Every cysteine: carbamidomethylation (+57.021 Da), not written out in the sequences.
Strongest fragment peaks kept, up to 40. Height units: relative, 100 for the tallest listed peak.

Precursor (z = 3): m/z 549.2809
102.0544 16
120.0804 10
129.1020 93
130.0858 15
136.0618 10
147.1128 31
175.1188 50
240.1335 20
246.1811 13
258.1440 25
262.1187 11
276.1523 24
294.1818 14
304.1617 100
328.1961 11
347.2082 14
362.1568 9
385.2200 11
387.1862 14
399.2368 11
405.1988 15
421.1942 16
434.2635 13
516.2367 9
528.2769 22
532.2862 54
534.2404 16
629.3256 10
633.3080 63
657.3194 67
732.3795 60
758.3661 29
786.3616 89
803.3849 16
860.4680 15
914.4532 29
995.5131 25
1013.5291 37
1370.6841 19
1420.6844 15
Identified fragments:
147.1128: y1
276.1523: y2
405.1988: y3
534.2404: y4
633.3080: y5
732.3795: y6
860.4680: y7
399.2368: b3
528.2769: b4
657.3194: b5
786.3616: b6
914.4532: b7
1013.5291: b8
1370.6841: b11
129.1020: y1-H2O
130.0858: y1-NH3
258.1440: y2-H2O
387.1862: y3-H2O
516.2367: y4-H2O
995.5131: b8-H2O
629.3256: a5
758.3661: a6
102.0544: imm E
Possible identities:
1) RLEEEEKVVEEEK: secure
PTMs: none | Elemental formula: C69H116N18O28 | Explained intensity: 65% | Bond coverage: 10 of 12 | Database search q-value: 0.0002 | Order not shown by the fragments: R1-E3

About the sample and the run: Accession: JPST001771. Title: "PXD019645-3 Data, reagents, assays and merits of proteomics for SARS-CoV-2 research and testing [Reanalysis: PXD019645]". Sample conditions: material: cells. The digestion used trypsin. What were the spectra measured on? Orbitrap Fusion Lumos.